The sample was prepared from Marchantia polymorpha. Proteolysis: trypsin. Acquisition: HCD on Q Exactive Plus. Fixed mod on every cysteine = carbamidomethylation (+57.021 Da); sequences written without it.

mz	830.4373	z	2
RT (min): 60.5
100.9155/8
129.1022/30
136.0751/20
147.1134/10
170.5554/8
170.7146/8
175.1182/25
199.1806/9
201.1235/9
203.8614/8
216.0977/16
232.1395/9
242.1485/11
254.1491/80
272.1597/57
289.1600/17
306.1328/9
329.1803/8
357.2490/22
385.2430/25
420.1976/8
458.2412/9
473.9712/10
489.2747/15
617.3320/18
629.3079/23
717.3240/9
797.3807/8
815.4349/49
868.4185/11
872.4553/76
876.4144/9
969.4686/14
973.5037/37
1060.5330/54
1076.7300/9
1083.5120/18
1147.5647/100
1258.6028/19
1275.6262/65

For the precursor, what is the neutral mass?
Multiplying (m/z − 1.00728) by 2 gives a neutral mass of 1658.860 Da.

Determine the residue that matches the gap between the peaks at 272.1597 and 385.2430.
The separation is 113.0833, consistent with leucine or isoleucine (L/I) at residue mass 113.0841.

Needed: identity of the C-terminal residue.
R = arginine.

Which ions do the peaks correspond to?
175.1182 is y1, 201.1235 is internal SL, 216.0977 is internal QS, 232.1395 is y2, 242.1485 is internal IQ, 254.1491 is b3-H2O, 272.1597 is b3, 289.1600 is y3, 329.1803 is internal IQS, 357.2490 is a4, 385.2430 is b4, 489.2747 is y5, 617.3320 is y7, 629.3079 is y14-H2O(2+), 815.4349 is y9, 872.4553 is y10, 973.5037 is y11, 1060.5330 is y12, 1147.5647 is y13, 1275.6262 is y14

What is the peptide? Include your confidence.
1) ASLIQSSTGPTGASLGGR (almost certain)

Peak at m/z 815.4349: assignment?
m/z 815.4349 is y9: the last 9 residues (PTGASLGGR), charge 1+.